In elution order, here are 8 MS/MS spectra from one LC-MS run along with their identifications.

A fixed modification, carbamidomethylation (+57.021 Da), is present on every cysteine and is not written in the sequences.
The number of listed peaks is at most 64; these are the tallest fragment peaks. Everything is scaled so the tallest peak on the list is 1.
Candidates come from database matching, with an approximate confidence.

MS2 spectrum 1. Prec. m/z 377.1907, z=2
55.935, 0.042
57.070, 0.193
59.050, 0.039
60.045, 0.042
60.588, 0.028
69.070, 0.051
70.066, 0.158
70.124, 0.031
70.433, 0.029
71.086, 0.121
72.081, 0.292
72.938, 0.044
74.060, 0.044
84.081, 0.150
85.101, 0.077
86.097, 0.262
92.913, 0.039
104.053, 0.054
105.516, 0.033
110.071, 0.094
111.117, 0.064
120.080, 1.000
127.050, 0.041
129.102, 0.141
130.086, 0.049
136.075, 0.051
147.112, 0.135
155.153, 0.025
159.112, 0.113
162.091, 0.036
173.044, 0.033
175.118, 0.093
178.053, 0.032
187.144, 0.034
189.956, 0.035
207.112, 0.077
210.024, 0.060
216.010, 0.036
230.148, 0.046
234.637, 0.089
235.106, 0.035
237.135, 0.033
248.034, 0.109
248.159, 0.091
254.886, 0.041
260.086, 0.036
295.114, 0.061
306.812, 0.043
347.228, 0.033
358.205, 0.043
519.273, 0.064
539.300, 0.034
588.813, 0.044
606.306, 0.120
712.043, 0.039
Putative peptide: FSGDVTK
Estimated confidence: confident, 99%
Also possible: n/a
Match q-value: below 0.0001; Organism: Nitrospira moscoviensis; Observed mass: 752.367 Da
Ion assignments: 60.045 Imm-S; 72.081 Imm-V; 74.060 Imm-T; 84.081 Imm-K-NH3; 120.080 Imm-F; 129.102 y1-H2O; 130.086 y1-NH3; 147.112 y1; 207.112 a2; 230.148 y2-H2O; 235.106 b2; 248.159 y2; 260.086 internal SGD; 347.228 y3; 519.273 y5; 606.306 y6

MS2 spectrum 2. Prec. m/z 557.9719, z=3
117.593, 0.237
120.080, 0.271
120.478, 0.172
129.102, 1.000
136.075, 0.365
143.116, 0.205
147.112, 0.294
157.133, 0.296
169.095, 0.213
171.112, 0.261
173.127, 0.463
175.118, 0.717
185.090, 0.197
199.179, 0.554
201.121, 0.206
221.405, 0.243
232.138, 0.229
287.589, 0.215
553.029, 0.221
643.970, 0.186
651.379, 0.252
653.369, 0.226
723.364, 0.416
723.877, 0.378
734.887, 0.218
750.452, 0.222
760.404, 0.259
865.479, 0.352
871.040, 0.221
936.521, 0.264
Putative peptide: LLKDEHADVSLYLR
Estimated confidence: probable, 90%
Also possible: n/a
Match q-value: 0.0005; Organism: Nitrospira moscoviensis; Observed mass: 1670.894 Da
Ion assignments: 136.075 Imm-Y; 175.118 y1; 199.179 a2; 651.379 y5; 723.364 y12²⁺; 750.452 y6; 865.479 y7; 936.521 y8

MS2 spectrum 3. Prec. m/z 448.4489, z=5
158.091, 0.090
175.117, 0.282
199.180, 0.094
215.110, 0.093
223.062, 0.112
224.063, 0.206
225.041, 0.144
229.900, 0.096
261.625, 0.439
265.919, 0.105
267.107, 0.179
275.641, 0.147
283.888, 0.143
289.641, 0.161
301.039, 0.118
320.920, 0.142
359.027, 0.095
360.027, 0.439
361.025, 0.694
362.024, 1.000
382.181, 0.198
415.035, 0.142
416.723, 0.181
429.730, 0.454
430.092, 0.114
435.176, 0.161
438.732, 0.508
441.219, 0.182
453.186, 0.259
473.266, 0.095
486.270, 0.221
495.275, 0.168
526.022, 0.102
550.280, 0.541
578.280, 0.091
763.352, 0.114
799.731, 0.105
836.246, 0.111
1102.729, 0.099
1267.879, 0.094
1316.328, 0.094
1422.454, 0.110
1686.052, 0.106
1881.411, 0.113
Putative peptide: GRPIVDHTLLFLLNAHHER
Estimated confidence: probable, 90%
Also possible: n/a
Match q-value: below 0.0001; Organism: Nitrospira moscoviensis; Observed mass: 2237.208 Da
Ion assignments: 158.091 y1-NH3; 175.117 y1; 289.641 y4²⁺; 382.181 y6²⁺; 429.730 b8-H2O²⁺; 438.732 b8²⁺; 441.219 y3; 486.270 b9-H2O²⁺; 495.275 b9²⁺; 578.280 y4; 763.352 y6

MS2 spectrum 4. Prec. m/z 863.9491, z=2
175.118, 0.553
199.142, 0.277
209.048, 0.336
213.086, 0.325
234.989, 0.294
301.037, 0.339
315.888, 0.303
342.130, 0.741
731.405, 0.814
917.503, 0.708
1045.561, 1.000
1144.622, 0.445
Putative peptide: LGAPDEVQSVGESVIAR
Estimated confidence: probable, 90%
Also possible: n/a
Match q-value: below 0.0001; Organism: Nitrospira moscoviensis; Observed mass: 1725.884 Da
Ion assignments: 175.118 y1; 213.086 internal PD; 342.130 internal PDE; 731.405 y7; 917.503 y9; 1045.561 y10; 1144.622 y11

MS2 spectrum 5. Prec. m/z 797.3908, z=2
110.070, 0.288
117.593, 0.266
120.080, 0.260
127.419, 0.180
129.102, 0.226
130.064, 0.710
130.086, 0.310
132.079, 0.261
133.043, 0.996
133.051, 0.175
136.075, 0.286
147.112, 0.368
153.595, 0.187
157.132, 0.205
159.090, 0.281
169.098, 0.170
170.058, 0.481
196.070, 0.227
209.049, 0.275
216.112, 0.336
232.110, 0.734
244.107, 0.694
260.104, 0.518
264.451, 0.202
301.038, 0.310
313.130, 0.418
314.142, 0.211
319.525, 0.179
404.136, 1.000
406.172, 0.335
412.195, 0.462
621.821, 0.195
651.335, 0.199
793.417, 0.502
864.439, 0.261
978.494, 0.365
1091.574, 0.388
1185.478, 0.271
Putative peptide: GWCVLNAAANQYVK
Estimated confidence: confident, 99%
Also possible: n/a
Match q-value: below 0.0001; Organism: Nitrospira moscoviensis; Observed mass: 1592.767 Da
Ion assignments: 129.102 y1-H2O; 130.086 y1-NH3; 133.043 Imm-C(cam); 136.075 Imm-Y; 147.112 y1; 159.090 Imm-W; 216.112 a2; 244.107 b2; 314.142 internal ANQ; 404.136 b3; 406.172 internal NQY; 651.335 y5; 793.417 y7; 978.494 y9; 1091.574 y10

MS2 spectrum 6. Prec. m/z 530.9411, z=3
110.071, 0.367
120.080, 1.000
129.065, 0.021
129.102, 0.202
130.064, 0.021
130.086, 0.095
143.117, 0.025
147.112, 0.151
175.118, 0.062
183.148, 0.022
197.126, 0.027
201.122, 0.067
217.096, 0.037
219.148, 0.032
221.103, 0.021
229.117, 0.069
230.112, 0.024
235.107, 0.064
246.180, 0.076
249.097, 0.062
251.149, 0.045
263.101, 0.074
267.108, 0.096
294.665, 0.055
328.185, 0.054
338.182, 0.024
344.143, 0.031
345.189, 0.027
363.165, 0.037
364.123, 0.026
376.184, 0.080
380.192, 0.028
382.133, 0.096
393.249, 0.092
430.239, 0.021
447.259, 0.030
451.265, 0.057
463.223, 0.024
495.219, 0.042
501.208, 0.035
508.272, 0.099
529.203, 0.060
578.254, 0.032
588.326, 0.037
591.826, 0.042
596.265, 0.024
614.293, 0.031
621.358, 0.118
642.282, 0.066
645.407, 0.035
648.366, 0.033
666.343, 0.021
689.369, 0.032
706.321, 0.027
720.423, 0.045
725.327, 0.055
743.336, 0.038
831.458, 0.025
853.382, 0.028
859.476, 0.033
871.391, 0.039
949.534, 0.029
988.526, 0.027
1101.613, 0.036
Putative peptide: FDEHLTQVLDFVK
Estimated confidence: confident, 99%
Also possible: n/a
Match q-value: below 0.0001; Organism: Nitrospira moscoviensis; Observed mass: 1589.801 Da
Ion assignments: 110.071 Imm-H; 120.080 Imm-F; 129.102 y1-H2O; 130.086 y1-NH3; 147.112 y1; 197.126 y3²⁺; 201.122 internal LD-CO; 229.117 internal LD; 230.112 internal TQ; 235.107 a2; 246.180 y2; 249.097 internal EH-H2O; 251.149 internal HL; 263.101 b2; 267.108 internal EH; 328.185 internal VLD; 363.165 b6-H2O²⁺; 364.123 internal DEH-H2O; 376.184 internal LDF; 380.192 internal EHL; 382.133 internal DEH; 393.249 y3; 495.219 internal DEHL; 501.208 a4; 508.272 y4; 529.203 b4; 591.826 y10-NH3²⁺; 614.293 a5; 621.358 y5; 642.282 b5; 720.423 y6; 725.327 b6-H2O; 743.336 b6; 831.458 y7-NH3; 853.382 b7-H2O; 871.391 b7; 949.534 y8
Probable co-eluting peptide: KVDLDLAHQIEGLTHLYR, charge 4, m/z 531.04; its peaks: 175.118 y1; 338.182 y2; 451.265 y3; 588.326 y4; 689.369 y5; 859.476 y7

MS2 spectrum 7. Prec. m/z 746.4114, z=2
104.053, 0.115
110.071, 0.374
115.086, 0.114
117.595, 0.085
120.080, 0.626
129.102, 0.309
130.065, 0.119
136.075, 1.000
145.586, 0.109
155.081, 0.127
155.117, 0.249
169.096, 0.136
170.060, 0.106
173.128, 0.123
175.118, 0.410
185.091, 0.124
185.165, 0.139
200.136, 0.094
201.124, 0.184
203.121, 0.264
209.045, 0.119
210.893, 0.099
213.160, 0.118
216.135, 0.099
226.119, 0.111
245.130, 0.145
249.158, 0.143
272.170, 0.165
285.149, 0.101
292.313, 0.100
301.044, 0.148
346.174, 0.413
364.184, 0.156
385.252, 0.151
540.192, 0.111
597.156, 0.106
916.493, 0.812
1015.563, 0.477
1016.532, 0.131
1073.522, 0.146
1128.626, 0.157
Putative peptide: LSYLVGTMIELPR
Estimated confidence: confident, 99%
Also possible: n/a
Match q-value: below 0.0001; Organism: Nitrospira moscoviensis; Observed mass: 1490.808 Da
Ion assignments: 104.053 Imm-M; 136.075 Imm-Y; 173.128 a2; 175.118 y1; 185.165 internal LV-CO; 201.124 b2; 213.160 internal LV; 245.130 internal MI; 272.170 y2; 346.174 b3-H2O; 364.184 b3; 385.252 y3; 916.493 y8; 1015.563 y9; 1128.626 y10

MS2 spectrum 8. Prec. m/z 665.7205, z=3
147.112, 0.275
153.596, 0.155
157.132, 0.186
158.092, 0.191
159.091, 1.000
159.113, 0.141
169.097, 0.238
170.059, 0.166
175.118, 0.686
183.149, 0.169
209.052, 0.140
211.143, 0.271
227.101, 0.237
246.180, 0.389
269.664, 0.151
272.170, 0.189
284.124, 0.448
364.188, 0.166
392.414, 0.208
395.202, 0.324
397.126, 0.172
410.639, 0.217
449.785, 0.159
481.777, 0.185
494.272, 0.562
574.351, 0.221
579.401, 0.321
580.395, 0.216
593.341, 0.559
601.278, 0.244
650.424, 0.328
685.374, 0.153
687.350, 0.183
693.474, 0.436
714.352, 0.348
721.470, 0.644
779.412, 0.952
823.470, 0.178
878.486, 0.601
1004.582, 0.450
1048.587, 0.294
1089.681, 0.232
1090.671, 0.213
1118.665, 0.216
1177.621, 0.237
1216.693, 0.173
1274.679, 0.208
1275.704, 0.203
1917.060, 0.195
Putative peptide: RIPIVAAPEGIVWVVGYR
Estimated confidence: confident, 99%
Also possible: n/a
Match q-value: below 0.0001; Organism: Nitrospira moscoviensis; Observed mass: 1994.140 Da
Ion assignments: 158.092 y1-NH3; 159.091 Imm-W; 169.097 internal AP; 175.118 y1; 183.149 internal IP-CO; 211.143 internal IP; 227.101 internal PE; 284.124 internal PEG; 395.202 y3; 494.272 y4; 579.401 b5; 593.341 y5; 650.424 b6; 693.474 a7; 721.470 b7; 779.412 y6; 878.486 y7; 1004.582 b10; 1048.587 y9; 1177.621 y10; 1274.679 y11

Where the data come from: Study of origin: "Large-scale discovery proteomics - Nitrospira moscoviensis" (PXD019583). The material is from Nitrospira moscoviensis. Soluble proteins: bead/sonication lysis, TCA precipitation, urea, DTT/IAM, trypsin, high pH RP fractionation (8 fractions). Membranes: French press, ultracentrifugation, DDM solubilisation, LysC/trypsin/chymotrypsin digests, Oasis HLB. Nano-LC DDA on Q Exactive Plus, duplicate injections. Conditions of this sample: run type: fraction series; strain: M-1; genome: NZ_CP011801.1; material: cells; medium: NOB mineral salts medium with nitrite; setting: membrane bioreactor, steady state; extract: soluble protein fraction, high pH reversed-phase fractionated; fraction: high pH fraction 8. The proteins had been digested by trypsin.